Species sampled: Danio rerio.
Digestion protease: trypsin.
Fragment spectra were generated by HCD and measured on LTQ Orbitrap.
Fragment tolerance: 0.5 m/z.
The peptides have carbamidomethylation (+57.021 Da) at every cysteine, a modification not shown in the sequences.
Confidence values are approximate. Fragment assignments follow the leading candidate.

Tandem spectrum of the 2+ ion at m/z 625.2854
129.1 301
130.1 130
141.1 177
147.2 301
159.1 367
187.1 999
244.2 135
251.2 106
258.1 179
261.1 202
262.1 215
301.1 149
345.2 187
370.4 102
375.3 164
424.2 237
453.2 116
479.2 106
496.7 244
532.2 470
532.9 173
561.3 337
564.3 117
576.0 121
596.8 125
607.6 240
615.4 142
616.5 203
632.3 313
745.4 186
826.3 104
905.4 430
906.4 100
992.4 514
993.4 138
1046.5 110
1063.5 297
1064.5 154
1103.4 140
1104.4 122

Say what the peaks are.
187.1 = b2+ | 992.4 = y8+ | 532.2 = y9++ | 905.4 = y7+ | 159.1 = a2+ | 561.3 = y4+ | 632.3 = y5+ | 147.2 = y1+ | 129.1 = y1-H2O+ | 1063.5 = y9+ | 496.7 = y8++ | 424.2 = y3+ | 616.5 = prec-H2O++ | 261.1 = y2+ | 345.2 = b4+ | 745.4 = y6+ | 258.1 = b3+ | 1064.5 = y9+ iso1 | 1103.4 = b10+ | 993.4 = y8+ iso1 | 244.2 = y2-NH3+ | 596.8 = y10++ | 1104.4 = b10+ iso1 | 453.2 = y7++ | 1046.5 = y9-NH3+ | 826.3 = b8+ | 906.4 = y7+ iso1

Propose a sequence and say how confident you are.
GEASCLAHYNK
Match confidence: 99%

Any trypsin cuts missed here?
Zero missed sites.